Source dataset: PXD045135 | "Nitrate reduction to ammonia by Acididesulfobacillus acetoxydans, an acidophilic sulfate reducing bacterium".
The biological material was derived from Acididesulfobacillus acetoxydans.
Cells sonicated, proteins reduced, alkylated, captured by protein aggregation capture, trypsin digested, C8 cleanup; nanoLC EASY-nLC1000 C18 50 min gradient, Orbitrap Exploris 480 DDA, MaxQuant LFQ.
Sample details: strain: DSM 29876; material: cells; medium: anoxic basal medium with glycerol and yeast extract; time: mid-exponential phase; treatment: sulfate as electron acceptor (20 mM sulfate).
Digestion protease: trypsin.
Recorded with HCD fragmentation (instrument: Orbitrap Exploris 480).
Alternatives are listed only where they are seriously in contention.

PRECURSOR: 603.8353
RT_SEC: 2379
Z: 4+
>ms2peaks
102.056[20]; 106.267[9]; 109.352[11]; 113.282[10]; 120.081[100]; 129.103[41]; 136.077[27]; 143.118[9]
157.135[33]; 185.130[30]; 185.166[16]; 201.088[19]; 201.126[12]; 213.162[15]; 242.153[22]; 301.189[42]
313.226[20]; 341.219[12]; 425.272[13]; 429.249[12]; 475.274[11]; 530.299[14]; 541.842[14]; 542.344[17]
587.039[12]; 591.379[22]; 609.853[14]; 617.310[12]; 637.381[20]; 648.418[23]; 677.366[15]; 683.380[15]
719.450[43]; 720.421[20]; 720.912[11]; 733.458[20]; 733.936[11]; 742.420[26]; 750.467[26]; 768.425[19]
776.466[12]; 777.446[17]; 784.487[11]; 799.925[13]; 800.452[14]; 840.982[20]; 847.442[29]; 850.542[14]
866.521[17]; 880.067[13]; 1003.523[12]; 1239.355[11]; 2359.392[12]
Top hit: KIEKFLSQPFFVAEAFTGAPGK
P(correct): 90%
Competing matches: nothing close
Modified residues: none | Precursor mass error: +9.6 ppm | Matched intensity: 26% | Cleavages seen: 6 of 21 | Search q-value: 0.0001 | Protein: ATP synthase subunit beta (atpD, A0A8S0XAE2) | Residues: 399-420 | Organism: Acididesulfobacillus acetoxydans | Precursor neutral mass: 2411.312 Da | Stretches of unproven order: K1-F10, V12-A15, G18-A19, P20-K22
Marked peaks: 120.081 (Imm-F); 301.189 (y3); 129.103 (y1-H2O); 102.056 (Imm-E); 677.366 (y7); 683.380 (b11^2); 530.299 (y6); 609.853 (b10^2); 429.249 (y5)